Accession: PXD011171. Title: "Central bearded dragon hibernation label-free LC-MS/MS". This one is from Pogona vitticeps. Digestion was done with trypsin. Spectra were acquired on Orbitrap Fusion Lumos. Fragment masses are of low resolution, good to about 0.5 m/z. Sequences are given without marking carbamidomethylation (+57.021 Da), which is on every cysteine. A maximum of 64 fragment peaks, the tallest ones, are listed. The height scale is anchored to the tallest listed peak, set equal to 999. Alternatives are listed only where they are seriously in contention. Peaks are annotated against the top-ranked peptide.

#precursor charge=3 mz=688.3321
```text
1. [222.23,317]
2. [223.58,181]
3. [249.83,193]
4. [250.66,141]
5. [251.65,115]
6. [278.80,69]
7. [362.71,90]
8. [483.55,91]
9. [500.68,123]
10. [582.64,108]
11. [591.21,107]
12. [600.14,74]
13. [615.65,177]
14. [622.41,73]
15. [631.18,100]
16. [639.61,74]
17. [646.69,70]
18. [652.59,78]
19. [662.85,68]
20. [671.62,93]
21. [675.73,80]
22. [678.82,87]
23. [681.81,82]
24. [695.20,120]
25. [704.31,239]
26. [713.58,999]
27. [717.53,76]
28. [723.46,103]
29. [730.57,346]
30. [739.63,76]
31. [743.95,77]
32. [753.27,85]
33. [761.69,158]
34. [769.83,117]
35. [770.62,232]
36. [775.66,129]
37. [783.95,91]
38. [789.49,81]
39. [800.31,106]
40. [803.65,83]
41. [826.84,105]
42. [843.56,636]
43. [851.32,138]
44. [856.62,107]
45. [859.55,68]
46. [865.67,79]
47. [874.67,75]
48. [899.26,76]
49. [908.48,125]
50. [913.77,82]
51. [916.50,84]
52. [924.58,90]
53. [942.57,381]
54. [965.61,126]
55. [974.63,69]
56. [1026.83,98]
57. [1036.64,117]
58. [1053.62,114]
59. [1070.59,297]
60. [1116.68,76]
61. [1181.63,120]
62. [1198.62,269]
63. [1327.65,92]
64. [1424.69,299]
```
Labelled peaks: 615.65: y5, 730.57: y6, 843.56: y7, 942.57: y8, 1070.59: y9, 1198.62: y10, 1327.65: y11, 1424.69: y12, 769.83: y13²⁺, 851.32: y14²⁺, 639.61: b5, 865.67: b7, 1053.62: y9-NH3, 1181.63: y10-NH3, 899.26: y15-H2O²⁺, 622.41: b5-NH3
Top hit: TFLYNPEQQVLDDSHTR
Chance of being right: 99%
Mods: none | Calculated monoisotopic mass: 2061.9756 Da | Mass error: -0.5 ppm | Share of listed intensity explained: 35% | Backbone bonds with an ion: 10 of 16 | Protein match: peptidylprolyl isomerase (AIP, A0A6J0TGX7) | Residues: 40-56 | Protein's organism: Pogona vitticeps | Precursor neutral mass: 2061.974 Da